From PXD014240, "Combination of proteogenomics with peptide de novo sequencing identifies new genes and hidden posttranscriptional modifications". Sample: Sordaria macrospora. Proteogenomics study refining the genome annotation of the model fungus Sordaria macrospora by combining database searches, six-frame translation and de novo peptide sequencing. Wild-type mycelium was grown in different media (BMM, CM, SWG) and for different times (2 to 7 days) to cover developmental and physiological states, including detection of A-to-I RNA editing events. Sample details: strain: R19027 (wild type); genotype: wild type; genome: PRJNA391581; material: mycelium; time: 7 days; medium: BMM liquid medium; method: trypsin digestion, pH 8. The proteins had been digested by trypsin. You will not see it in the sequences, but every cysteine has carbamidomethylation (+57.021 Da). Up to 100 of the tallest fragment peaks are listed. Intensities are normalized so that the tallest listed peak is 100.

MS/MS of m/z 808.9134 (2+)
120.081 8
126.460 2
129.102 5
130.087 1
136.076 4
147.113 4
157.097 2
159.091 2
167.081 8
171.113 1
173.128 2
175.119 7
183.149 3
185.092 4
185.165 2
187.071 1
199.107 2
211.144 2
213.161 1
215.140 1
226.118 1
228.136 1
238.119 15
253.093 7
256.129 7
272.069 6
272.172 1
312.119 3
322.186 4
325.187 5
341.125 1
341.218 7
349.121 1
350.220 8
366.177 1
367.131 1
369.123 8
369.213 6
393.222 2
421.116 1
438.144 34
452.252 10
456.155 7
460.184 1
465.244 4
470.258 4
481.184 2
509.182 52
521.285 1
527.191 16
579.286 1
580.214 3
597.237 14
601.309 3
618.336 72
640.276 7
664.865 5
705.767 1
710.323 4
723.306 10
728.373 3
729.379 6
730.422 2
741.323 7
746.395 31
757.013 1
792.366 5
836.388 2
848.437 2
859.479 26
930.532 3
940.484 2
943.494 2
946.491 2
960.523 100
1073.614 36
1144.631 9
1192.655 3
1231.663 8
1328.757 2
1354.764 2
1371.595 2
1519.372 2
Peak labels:
175.119 y(1)
322.186 y(2)
393.222 y(3)
521.285 y(4)
618.336 y(5)
746.395 y(6)
859.479 y(7)
960.523 y(8)
1073.614 y(9)
1144.631 y(10)
1231.663 y(11)
664.865 y(12)++
601.309 y(5)-NH3
729.379 y(6)-NH3
943.494 y(8)-NH3
272.069 b(2)-NH3
369.123 b(3)-NH3
456.155 b(4)-NH3
527.191 b(5)-NH3
640.276 b(6)-NH3
741.323 b(7)-NH3
157.097 PS-CO internal
167.081 PS-H2O internal
185.092 PS internal
215.140 IT internal
226.118 QP internal
238.119 PSA-H2O internal
256.129 PSA internal
369.213 PSAI internal
470.258 PSAIT internal
120.081 immonium F
First choice: CQPSAITLQPQAFR
How sure: very high
Modified residues: only the fixed ones
Molecular formula: C70H113N21O21S
Calculated mass: 1615.8141 Da
Error: -1.1 ppm
Explained intensity: 64%
Bonds covered: 12 of 13
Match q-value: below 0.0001
Protein: Nuclear protein localization protein 4 (SMACR_04337, A0A8S9A514)